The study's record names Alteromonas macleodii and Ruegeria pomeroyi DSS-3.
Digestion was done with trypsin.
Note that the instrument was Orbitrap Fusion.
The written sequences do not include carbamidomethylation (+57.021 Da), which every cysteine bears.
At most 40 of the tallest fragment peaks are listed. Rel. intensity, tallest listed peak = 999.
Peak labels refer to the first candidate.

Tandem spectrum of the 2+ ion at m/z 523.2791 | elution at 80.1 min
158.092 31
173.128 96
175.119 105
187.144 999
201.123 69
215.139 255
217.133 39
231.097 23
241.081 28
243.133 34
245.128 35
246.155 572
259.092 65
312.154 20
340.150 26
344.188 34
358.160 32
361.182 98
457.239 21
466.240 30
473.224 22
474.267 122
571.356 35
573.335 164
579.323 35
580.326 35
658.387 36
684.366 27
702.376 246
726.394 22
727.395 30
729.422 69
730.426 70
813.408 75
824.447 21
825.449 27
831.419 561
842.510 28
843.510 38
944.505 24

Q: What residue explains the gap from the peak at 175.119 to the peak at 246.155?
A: For a gap of 71.036, the match is alanine (A), with residue mass 71.037.

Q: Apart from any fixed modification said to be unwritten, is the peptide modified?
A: No modifications to list.

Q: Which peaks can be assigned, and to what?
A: 175.119 y1, 246.155 y2, 361.182 y3, 474.267 y4, 573.335 y5, 702.376 y6, 831.419 y7, 944.505 y8, 215.139 b2, 473.224 b4, 158.092 y1-NH3, 457.239 y4-NH3, 684.366 y6-H2O, 813.408 y7-H2O, 187.144 a2, 231.097 internal EE-CO, 241.081 internal EE-H2O, 243.133 internal LE, 259.092 internal EE, 340.150 internal EEV-H2O, 358.160 internal EEV

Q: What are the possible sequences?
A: TLEEVLDAR
Match confidence: almost certain
Looks chimeric with: SLIASPLVSR/2 at m/z 521.82, with 201.123 b2, 571.356 y5, 658.387 y6, 729.422 y7, 842.510 y8